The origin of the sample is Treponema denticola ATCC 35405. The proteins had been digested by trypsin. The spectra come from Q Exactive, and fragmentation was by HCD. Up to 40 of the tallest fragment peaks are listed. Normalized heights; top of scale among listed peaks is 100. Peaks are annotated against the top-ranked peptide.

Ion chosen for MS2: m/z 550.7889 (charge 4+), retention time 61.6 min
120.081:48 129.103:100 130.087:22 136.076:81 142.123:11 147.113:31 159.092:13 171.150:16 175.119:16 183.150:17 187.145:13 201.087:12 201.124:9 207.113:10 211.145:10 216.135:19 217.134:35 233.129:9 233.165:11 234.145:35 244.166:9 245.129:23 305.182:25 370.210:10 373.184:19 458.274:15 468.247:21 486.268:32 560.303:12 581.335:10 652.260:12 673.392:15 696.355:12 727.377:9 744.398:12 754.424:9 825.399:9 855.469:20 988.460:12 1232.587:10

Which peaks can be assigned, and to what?
147.113 y1 +K, 234.145 y2 +S, 305.182 y3 +A, 468.247 y4 +Y, 581.335 y5 +L, 696.355 y6 +D, 825.399 y7 +E, 988.460 y8 +Y, 1232.587 y10 +PF, 486.268 b4, 129.103 y1-H2O, 130.087 y1-NH3, 216.135 y2-H2O, 187.145 a2, 458.274 a4, 183.150 internal-IP-CO, 211.145 internal-IP, 217.134 internal-PF-CO, 245.129 internal-PF, 370.210 internal-PGSK, 373.184 internal-TDR, 652.260 internal-PFYED, 120.081 imm(F), 136.076 imm(Y)

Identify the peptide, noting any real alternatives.
LTDRIPGSKPFYEDLYASK, probability 99%

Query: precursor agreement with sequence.
Error +2.4 ppm vs. calculated m/z 550.7876.

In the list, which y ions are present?
y1, y2, y3, y4, y5, y6, y7, y8 and y10.

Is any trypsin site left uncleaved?
Missed after R4; count 1.